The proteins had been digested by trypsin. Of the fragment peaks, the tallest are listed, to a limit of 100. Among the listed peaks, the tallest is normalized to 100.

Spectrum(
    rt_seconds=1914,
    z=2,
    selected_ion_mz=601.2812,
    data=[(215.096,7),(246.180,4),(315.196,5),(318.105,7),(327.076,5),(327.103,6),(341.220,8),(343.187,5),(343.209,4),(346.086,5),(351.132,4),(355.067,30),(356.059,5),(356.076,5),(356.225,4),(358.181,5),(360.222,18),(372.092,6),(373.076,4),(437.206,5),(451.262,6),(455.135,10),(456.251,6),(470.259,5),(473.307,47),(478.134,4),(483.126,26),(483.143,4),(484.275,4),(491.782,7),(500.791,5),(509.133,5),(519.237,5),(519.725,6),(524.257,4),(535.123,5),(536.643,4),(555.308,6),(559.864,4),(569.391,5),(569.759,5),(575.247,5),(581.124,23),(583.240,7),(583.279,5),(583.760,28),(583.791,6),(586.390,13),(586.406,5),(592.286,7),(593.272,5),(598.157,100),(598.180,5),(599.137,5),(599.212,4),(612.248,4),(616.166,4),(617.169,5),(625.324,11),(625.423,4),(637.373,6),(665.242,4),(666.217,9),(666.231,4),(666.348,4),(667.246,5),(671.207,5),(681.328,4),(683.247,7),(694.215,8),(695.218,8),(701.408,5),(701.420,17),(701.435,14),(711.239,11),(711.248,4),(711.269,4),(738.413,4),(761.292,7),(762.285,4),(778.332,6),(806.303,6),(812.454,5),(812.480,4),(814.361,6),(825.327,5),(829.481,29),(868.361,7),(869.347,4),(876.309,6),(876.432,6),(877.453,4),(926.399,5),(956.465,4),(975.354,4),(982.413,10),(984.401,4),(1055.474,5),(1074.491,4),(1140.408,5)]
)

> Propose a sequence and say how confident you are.
EY[+79.9663]QDLLNVK
Certainty: 99%

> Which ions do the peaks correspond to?
246.180 -> y2, 341.220 -> internal LLN, 355.067 -> b2-H2O, 360.222 -> y3, 373.076 -> b2, 470.259 -> internal QDLL, 473.307 -> y4, 483.126 -> b3-H2O, 586.390 -> y5, 598.157 -> b4-H2O, 599.137 -> b4-NH3, 616.166 -> b4, 701.420 -> y6, 711.239 -> b5-H2O, 812.454 -> y7-NH3, 829.481 -> y7, 1055.474 -> y8-NH3